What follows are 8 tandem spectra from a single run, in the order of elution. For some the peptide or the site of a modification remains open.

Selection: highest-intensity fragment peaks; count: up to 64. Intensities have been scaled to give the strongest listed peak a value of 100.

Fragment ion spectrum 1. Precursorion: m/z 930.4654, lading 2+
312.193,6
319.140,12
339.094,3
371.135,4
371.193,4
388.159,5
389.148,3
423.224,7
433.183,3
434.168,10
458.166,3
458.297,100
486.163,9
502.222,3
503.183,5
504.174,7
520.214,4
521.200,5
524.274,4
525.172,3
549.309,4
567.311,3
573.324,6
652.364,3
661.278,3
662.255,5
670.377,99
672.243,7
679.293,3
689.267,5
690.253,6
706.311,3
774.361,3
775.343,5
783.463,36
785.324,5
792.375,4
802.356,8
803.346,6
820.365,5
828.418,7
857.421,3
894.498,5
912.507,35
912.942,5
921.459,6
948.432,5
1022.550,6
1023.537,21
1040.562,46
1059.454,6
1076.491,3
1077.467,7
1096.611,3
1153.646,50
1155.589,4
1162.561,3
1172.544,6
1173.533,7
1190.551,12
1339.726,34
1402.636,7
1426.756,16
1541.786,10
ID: FGNN[Deamidated]SWLQELPDPITK
Certainty: secure
Mods: deamidation on N4
Precursor neutral mass: 1858.916 Da
Peak assignments:
312.193,6 <int PIT>
319.140,12 <b3>
339.094,3 <unknown>
371.135,4 <int N[Deamidated]SW-H2O>
371.193,4 <int LQE>
388.159,5 <unknown>
389.148,3 <int N[Deamidated]SW>
423.224,7 <int LPDP>
433.183,3 <unknown>
434.168,10 <b4>
458.166,3 <unknown>
458.297,100 <y4>
486.163,9 <unknown>
502.222,3 <unknown>
503.183,5 <unknown>
504.174,7 <b5-NH3>
520.214,4 <unknown>
521.200,5 <b5>
524.274,4 <int PDPIT>
525.172,3 <unknown>
549.309,4 <unknown>
567.311,3 <unknown>
573.324,6 <y5>
652.364,3 <y6-H2O>
661.278,3 <unknown>
662.255,5 <unknown>
670.377,99 <y6>
672.243,7 <unknown>
679.293,3 <unknown>
689.267,5 <b6-H2O>
690.253,6 <b6-NH3>
706.311,3 <unknown>
774.361,3 <unknown>
775.343,5 <unknown>
783.463,36 <y7>
785.324,5 <unknown>
792.375,4 <unknown>
802.356,8 <b7-H2O>
803.346,6 <unknown>
820.365,5 <b7>
828.418,7 <y14 2+>
857.421,3 <unknown>
894.498,5 <y8-H2O>
912.507,35 <y8>
912.942,5 <unknown>
921.459,6 <p-H2O 2+>
948.432,5 <unknown>
1022.550,6 <y9-H2O>
1023.537,21 <y9-NH3>
1040.562,46 <y9>
1059.454,6 <b9-H2O>
1076.491,3 <unknown>
1077.467,7 <b9>
1096.611,3 <unknown>
1153.646,50 <y10>
1155.589,4 <unknown>
1162.561,3 <a10>
1172.544,6 <b10-H2O>
1173.533,7 <b10-NH3>
1190.551,12 <b10>
1339.726,34 <y11>
1402.636,7 <b12>
1426.756,16 <y12>
1541.786,10 <y13>

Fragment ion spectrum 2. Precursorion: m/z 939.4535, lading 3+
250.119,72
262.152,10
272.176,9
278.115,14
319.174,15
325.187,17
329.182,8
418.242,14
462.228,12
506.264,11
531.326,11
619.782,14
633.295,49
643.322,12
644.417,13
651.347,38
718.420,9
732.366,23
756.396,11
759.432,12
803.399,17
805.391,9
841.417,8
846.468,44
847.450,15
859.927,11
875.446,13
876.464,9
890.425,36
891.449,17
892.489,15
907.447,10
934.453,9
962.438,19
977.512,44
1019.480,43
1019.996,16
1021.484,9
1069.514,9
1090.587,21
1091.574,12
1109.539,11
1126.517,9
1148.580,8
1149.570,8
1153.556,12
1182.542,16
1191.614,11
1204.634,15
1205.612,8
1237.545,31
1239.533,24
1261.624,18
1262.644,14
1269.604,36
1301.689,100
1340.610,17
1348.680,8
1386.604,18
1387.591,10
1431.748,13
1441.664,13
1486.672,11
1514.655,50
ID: NYPDDRTVYDFQPNLMSDLLVSGR via the M+1 peak
Certainty: secure
Mods: none
Species: Myxococcus xanthus
Precursor neutral mass: 2815.339 Da (M+1 peak)
Peak assignments:
250.119,72 <a2>
262.152,10 <unknown>
272.176,9 <unknown>
278.115,14 <b2>
319.174,15 <y3>
325.187,17 <int PNL>
329.182,8 <unknown>
418.242,14 <y4>
462.228,12 <unknown>
506.264,11 <unknown>
531.326,11 <y5>
619.782,14 <unknown>
633.295,49 <unknown>
643.322,12 <unknown>
644.417,13 <y6>
651.347,38 <y12 2+>
718.420,9 <unknown>
732.366,23 <unknown>
756.396,11 <unknown>
759.432,12 <y7>
803.399,17 <unknown>
805.391,9 <unknown>
841.417,8 <unknown>
846.468,44 <y8>
847.450,15 <unknown>
859.927,11 <unknown>
875.446,13 <unknown>
876.464,9 <unknown>
890.425,36 <unknown>
891.449,17 <unknown>
892.489,15 <unknown>
907.447,10 <unknown>
934.453,9 <unknown>
962.438,19 <unknown>
977.512,44 <y9>
1019.480,43 <unknown>
1019.996,16 <unknown>
1021.484,9 <unknown>
1069.514,9 <unknown>
1090.587,21 <y10>
1091.574,12 <unknown>
1109.539,11 <unknown>
1126.517,9 <unknown>
1148.580,8 <unknown>
1149.570,8 <unknown>
1153.556,12 <unknown>
1182.542,16 <unknown>
1191.614,11 <unknown>
1204.634,15 <y11>
1205.612,8 <unknown>
1237.545,31 <unknown>
1239.533,24 <b10>
1261.624,18 <unknown>
1262.644,14 <unknown>
1269.604,36 <y22 2+>
1301.689,100 <y12>
1340.610,17 <unknown>
1348.680,8 <unknown>
1386.604,18 <b11>
1387.591,10 <unknown>
1431.748,13 <unknown>
1441.664,13 <unknown>
1486.672,11 <unknown>
1514.655,50 <b12>

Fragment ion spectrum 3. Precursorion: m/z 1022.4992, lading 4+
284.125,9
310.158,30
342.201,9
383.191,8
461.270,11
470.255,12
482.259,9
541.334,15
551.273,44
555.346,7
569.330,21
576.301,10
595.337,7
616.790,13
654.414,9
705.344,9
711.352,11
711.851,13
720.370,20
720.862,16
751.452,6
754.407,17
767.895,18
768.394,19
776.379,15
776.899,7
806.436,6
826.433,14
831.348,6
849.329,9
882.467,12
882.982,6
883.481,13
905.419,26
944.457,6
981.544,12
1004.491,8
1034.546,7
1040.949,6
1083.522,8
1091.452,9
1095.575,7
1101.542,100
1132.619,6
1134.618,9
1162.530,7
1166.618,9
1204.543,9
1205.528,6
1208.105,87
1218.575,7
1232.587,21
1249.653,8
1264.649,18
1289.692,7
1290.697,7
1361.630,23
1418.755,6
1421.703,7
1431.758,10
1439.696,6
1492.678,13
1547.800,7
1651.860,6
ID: IEVQVGQQVNAGDTLVILESM[Oxidation]K[Biotin]MEMPVEAEDGGTVK
Certainty: probable
Not ruled out: IEVQVGQQVNAGDTLVILESMK[Biotin]M[Oxidation]EMPVEAEDGGTVK - outside chance
Same sequence; the site is what is uncertain.
Mods: oxidation on M21 and biotinylation on K22
Species: Myxococcus xanthus
Precursor neutral mass: 4085.968 Da
Peak assignments under the best match:
284.125,9 <unknown>
310.158,30 <unknown>
342.201,9 <b3>
383.191,8 <unknown>
461.270,11 <y5>
470.255,12 <b4>
482.259,9 <unknown>
541.334,15 <a5>
551.273,44 <y11 2+>
555.346,7 <unknown>
569.330,21 <b5>
576.301,10 <y6>
595.337,7 <unknown>
616.790,13 <y12 2+>
654.414,9 <unknown>
705.344,9 <y7>
711.352,11 <unknown>
711.851,13 <unknown>
720.370,20 <unknown>
720.862,16 <unknown>
751.452,6 <unknown>
754.407,17 <b7>
767.895,18 <unknown>
768.394,19 <unknown>
776.379,15 <y8>
776.899,7 <unknown>
806.436,6 <unknown>
826.433,14 <unknown>
831.348,6 <unknown>
849.329,9 <unknown>
882.467,12 <b8>
882.982,6 <unknown>
883.481,13 <unknown>
905.419,26 <y9>
944.457,6 <unknown>
981.544,12 <b9>
1004.491,8 <y10>
1034.546,7 <unknown>
1040.949,6 <y17 2+>
1083.522,8 <y11-H2O>
1091.452,9 <unknown>
1095.575,7 <b10>
1101.542,100 <y11>
1132.619,6 <unknown>
1134.618,9 <unknown>
1162.530,7 <unknown>
1166.618,9 <b11>
1204.543,9 <unknown>
1205.528,6 <unknown>
1208.105,87 <unknown>
1218.575,7 <y20 2+>
1232.587,21 <y12>
1249.653,8 <unknown>
1264.649,18 <unknown>
1289.692,7 <unknown>
1290.697,7 <unknown>
1361.630,23 <y13>
1418.755,6 <unknown>
1421.703,7 <b14-H2O>
1431.758,10 <unknown>
1439.696,6 <b14>
1492.678,13 <y14>
1547.800,7 <unknown>
1651.860,6 <b16>

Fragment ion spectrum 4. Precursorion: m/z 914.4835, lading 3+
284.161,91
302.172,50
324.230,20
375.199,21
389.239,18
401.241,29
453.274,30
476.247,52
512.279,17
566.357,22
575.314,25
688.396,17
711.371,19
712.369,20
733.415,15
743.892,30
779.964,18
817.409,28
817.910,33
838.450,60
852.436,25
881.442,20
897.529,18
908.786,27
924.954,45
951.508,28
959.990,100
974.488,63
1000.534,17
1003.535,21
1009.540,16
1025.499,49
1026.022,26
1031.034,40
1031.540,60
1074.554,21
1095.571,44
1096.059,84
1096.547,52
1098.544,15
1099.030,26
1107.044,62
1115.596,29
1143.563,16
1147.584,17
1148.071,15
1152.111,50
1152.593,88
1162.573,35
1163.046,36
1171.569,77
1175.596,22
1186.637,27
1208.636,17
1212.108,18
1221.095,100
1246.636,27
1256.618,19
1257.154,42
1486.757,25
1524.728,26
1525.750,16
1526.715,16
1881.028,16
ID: AGVPLLEIVSQPDLRDADEAVEYLK via the M+1 peak
Certainty: probable
Mods: none
Species: Myxococcus xanthus
Precursor neutral mass: 2740.429 Da (M+1 peak)
Peak assignments:
284.161,91 <unknown>
302.172,50 <unknown>
324.230,20 <unknown>
375.199,21 <unknown>
389.239,18 <unknown>
401.241,29 <unknown>
453.274,30 <unknown>
476.247,52 <unknown>
512.279,17 <unknown>
566.357,22 <unknown>
575.314,25 <unknown>
688.396,17 <unknown>
711.371,19 <y12 2+>
712.369,20 <unknown>
733.415,15 <unknown>
743.892,30 <unknown>
779.964,18 <unknown>
817.409,28 <y14 2+>
817.910,33 <y14 2+ M+1>
838.450,60 <y22 3+>
852.436,25 <unknown>
881.442,20 <y15 2+>
897.529,18 <unknown>
908.786,27 <unknown>
924.954,45 <y16 2+>
951.508,28 <unknown>
959.990,100 <unknown>
974.488,63 <y17 2+>
1000.534,17 <unknown>
1003.535,21 <unknown>
1009.540,16 <unknown>
1025.499,49 <unknown>
1026.022,26 <unknown>
1031.034,40 <y18 2+>
1031.540,60 <y18 2+ M+1>
1074.554,21 <unknown>
1095.571,44 <unknown>
1096.059,84 <unknown>
1096.547,52 <unknown>
1098.544,15 <unknown>
1099.030,26 <unknown>
1107.044,62 <unknown>
1115.596,29 <unknown>
1143.563,16 <unknown>
1147.584,17 <unknown>
1148.071,15 <unknown>
1152.111,50 <y20 2+>
1152.593,88 <unknown>
1162.573,35 <unknown>
1163.046,36 <unknown>
1171.569,77 <unknown>
1175.596,22 <unknown>
1186.637,27 <unknown>
1208.636,17 <y21 2+>
1212.108,18 <unknown>
1221.095,100 <unknown>
1246.636,27 <unknown>
1256.618,19 <unknown>
1257.154,42 <y22 2+>
1486.757,25 <unknown>
1524.728,26 <unknown>
1525.750,16 <unknown>
1526.715,16 <unknown>
1881.028,16 <unknown>

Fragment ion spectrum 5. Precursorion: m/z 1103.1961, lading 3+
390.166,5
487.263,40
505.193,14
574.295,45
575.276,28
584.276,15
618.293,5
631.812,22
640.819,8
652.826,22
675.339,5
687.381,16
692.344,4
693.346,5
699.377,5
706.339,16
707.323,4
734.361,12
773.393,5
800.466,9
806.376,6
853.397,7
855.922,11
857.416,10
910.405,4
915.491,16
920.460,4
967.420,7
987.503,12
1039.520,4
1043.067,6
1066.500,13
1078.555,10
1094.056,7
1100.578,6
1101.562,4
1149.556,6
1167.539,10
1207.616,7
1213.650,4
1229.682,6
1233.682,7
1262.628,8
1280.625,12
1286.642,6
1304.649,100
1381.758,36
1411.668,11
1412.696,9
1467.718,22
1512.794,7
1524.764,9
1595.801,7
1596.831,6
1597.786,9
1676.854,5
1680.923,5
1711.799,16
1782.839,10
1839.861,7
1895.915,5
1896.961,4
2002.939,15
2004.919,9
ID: VGHAEMDLGGVTLMLADEYPEYDILSPQSR via the M+1 peak
Certainty: secure
Mods: none
Species: Myxococcus xanthus
Precursor neutral mass: 3306.566 Da (M+1 peak)
Peak assignments:
390.166,5 <int EYP>
487.263,40 <y4>
505.193,14 <int DEYP>
574.295,45 <y5>
575.276,28 <b12-H2O 2+>
584.276,15 <b12 2+>
618.293,5 <unknown>
631.812,22 <b13-H2O 2+>
640.819,8 <b13 2+>
652.826,22 <y11 2+>
675.339,5 <unknown>
687.381,16 <y6>
692.344,4 <unknown>
693.346,5 <unknown>
699.377,5 <unknown>
706.339,16 <b14 2+>
707.323,4 <unknown>
734.361,12 <y12 2+>
773.393,5 <unknown>
800.466,9 <y7>
806.376,6 <unknown>
853.397,7 <b8>
855.922,11 <b17 2+>
857.416,10 <unknown>
910.405,4 <b9>
915.491,16 <y8>
920.460,4 <unknown>
967.420,7 <b10>
987.503,12 <unknown>
1039.520,4 <unknown>
1043.067,6 <unknown>
1066.500,13 <b11>
1078.555,10 <y9>
1094.056,7 <unknown>
1100.578,6 <unknown>
1101.562,4 <unknown>
1149.556,6 <b12-H2O>
1167.539,10 <b12>
1207.616,7 <y10>
1213.650,4 <unknown>
1229.682,6 <unknown>
1233.682,7 <unknown>
1262.628,8 <b13-H2O>
1280.625,12 <b13>
1286.642,6 <y11-H2O>
1304.649,100 <y11>
1381.758,36 <unknown>
1411.668,11 <b14>
1412.696,9 <unknown>
1467.718,22 <y12>
1512.794,7 <unknown>
1524.764,9 <b15>
1595.801,7 <b16>
1596.831,6 <unknown>
1597.786,9 <unknown>
1676.854,5 <unknown>
1680.923,5 <unknown>
1711.799,16 <y14>
1782.839,10 <y15>
1839.861,7 <b18>
1895.915,5 <y16>
1896.961,4 <unknown>
2002.939,15 <b19>
2004.919,9 <unknown>

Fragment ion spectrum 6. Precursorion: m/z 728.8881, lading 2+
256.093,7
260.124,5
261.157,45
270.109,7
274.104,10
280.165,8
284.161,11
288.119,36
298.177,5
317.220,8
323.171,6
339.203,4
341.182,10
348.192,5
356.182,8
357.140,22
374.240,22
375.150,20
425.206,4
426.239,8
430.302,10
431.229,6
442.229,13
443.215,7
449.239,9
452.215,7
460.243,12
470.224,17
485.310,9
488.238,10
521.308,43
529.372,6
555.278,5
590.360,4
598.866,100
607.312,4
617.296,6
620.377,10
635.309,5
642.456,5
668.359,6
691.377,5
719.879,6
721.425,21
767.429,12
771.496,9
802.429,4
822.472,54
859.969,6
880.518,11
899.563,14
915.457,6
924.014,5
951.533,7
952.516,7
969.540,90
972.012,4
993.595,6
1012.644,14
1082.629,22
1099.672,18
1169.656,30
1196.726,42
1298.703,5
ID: TGESLFTTVFLNK
Certainty: secure
Mods: none
Precursor neutral mass: 1455.762 Da
Peak assignments:
256.093,7 <int GES-H2O>
260.124,5 <a3>
261.157,45 <y2>
270.109,7 <b3-H2O>
274.104,10 <int GES>
280.165,8 <unknown>
284.161,11 <unknown>
288.119,36 <b3>
298.177,5 <unknown>
317.220,8 <unknown>
323.171,6 <unknown>
339.203,4 <unknown>
341.182,10 <unknown>
348.192,5 <int SLF>
356.182,8 <unknown>
357.140,22 <b4-H2O>
374.240,22 <y3>
375.150,20 <b4>
425.206,4 <unknown>
426.239,8 <unknown>
430.302,10 <unknown>
431.229,6 <unknown>
442.229,13 <unknown>
443.215,7 <unknown>
449.239,9 <int SLFT>
452.215,7 <unknown>
460.243,12 <a5>
470.224,17 <b5-H2O>
485.310,9 <unknown>
488.238,10 <b5>
521.308,43 <y4>
529.372,6 <unknown>
555.278,5 <unknown>
590.360,4 <unknown>
598.866,100 <unknown>
607.312,4 <a6>
617.296,6 <b6-H2O>
620.377,10 <y5>
635.309,5 <b6>
642.456,5 <unknown>
668.359,6 <unknown>
691.377,5 <unknown>
719.879,6 <p-H2O 2+>
721.425,21 <y6>
767.429,12 <unknown>
771.496,9 <unknown>
802.429,4 <unknown>
822.472,54 <y7>
859.969,6 <unknown>
880.518,11 <unknown>
899.563,14 <unknown>
915.457,6 <unknown>
924.014,5 <unknown>
951.533,7 <y8-H2O>
952.516,7 <y8-NH3>
969.540,90 <y8>
972.012,4 <unknown>
993.595,6 <unknown>
1012.644,14 <unknown>
1082.629,22 <y9>
1099.672,18 <unknown>
1169.656,30 <y10>
1196.726,42 <unknown>
1298.703,5 <y11>

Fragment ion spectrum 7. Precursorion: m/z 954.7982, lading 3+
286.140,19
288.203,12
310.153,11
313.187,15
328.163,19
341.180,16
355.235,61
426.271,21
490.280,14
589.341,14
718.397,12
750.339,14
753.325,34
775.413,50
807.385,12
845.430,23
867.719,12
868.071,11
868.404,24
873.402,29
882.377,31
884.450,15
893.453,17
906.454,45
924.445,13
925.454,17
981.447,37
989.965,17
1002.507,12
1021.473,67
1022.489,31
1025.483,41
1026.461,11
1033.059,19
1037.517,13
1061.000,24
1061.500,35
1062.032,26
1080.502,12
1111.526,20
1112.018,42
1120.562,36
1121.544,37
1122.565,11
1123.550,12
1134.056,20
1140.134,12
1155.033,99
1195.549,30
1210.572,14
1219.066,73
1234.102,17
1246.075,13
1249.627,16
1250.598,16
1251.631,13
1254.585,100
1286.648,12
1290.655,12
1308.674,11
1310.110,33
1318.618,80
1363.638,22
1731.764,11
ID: unassigned
Precursor neutral mass: 2861.373 Da

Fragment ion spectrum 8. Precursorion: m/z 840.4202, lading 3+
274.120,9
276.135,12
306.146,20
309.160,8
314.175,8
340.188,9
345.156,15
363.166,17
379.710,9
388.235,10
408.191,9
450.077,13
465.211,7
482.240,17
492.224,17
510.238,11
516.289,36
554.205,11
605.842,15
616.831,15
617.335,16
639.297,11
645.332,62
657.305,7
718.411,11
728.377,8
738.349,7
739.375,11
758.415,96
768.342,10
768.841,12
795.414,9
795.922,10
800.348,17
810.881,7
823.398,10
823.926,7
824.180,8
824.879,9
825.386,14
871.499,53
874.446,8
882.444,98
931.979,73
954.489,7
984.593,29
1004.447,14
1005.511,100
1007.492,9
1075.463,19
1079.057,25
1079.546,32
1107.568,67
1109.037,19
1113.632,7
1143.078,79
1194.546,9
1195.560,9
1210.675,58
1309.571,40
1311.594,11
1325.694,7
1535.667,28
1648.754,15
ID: SFAGFFVSSIEDPELILEQNVR plus a sodium ion in place of a proton (+21.982 Da), site not determined
Certainty: probable
Precursor neutral mass: 2518.239 Da
Peak assignments:
274.120,9 <unknown>
276.135,12 <int FAG>
306.146,20 <b3>
309.160,8 <unknown>
314.175,8 <unknown>
340.188,9 <int PEL>
345.156,15 <b4-H2O>
363.166,17 <b4>
379.710,9 <y6 2+>
388.235,10 <y3>
408.191,9 <unknown>
450.077,13 <unknown>
465.211,7 <unknown>
482.240,17 <a5>
492.224,17 <b5-H2O>
510.238,11 <b5>
516.289,36 <y4>
554.205,11 <unknown>
605.842,15 <y10 2+>
616.831,15 <unknown>
617.335,16 <unknown>
639.297,11 <b6-H2O>
645.332,62 <y5>
657.305,7 <b6>
718.411,11 <unknown>
728.377,8 <unknown>
738.349,7 <unknown>
739.375,11 <unknown>
758.415,96 <y6>
768.342,10 <unknown>
768.841,12 <unknown>
795.414,9 <y13 2+>
795.922,10 <y13 2+ M+1>
800.348,17 <unknown>
810.881,7 <unknown>
823.398,10 <unknown>
823.926,7 <unknown>
824.180,8 <unknown>
824.879,9 <unknown>
825.386,14 <b8-H2O>
871.499,53 <y7>
874.446,8 <unknown>
882.444,98 <y15 2+>
931.979,73 <y16 2+>
954.489,7 <unknown>
984.593,29 <y8>
1004.447,14 <unknown>
1005.511,100 <y17 2+>
1007.492,9 <unknown>
1075.463,19 <unknown>
1079.057,25 <y18 2+>
1079.546,32 <unknown>
1107.568,67 <y19 2+>
1109.037,19 <unknown>
1113.632,7 <y9>
1143.078,79 <y20 2+>
1194.546,9 <b11>
1195.560,9 <unknown>
1210.675,58 <y10>
1309.571,40 <b12>
1311.594,11 <unknown>
1325.694,7 <y11>
1535.667,28 <b14>
1648.754,15 <b15>

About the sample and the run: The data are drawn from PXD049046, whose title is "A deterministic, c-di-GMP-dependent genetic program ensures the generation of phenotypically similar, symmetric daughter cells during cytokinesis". Sample source (organism): Myxococcus xanthus. The sample: material: cells; treatment: biotin 100 µM and cephalexin 35 µg/ml; time: 4 h; medium: 1% CTT liquid medium; extract: streptavidin enrichment of biotinylated proteins, on-bead tryptic digest. Peptides were generated by digestion with trypsin. MS instrument: Orbitrap Exploris 480 | fragmentation: HCD.